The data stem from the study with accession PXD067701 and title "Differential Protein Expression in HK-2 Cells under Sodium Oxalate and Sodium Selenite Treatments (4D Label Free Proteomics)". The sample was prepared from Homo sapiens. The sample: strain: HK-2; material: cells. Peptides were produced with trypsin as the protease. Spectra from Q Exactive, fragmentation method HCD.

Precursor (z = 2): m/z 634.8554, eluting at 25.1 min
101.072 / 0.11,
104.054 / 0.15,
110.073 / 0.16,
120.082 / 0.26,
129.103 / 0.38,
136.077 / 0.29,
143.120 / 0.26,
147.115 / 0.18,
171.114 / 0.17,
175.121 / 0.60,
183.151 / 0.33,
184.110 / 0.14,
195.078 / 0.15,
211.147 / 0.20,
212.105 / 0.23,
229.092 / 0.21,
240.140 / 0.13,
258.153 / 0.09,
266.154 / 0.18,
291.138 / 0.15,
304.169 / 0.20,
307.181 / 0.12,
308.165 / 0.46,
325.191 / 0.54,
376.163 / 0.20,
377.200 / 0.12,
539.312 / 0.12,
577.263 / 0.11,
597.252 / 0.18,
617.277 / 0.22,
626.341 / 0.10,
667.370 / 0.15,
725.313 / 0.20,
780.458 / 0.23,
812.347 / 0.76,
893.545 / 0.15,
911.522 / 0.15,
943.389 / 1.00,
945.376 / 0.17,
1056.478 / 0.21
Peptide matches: {"NNFLLQHNIR": "99%"}
Mods: none
Chemical formula: C56H89N19O15
Calculated mass: 1267.6786 Da
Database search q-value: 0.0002
Taxon: Homo sapiens
Neutral mass: 1267.696 Da
Ions assigned: [(175.12, "y1"), (539.31, "y4"), (667.37, "y5"), (780.46, "y6"), (893.55, "y7"), (376.16, "b3"), (626.34, "parent-17^2+"), (101.07, "imm(Q)"), (110.07, "imm(H)"), (120.08, "imm(F)")]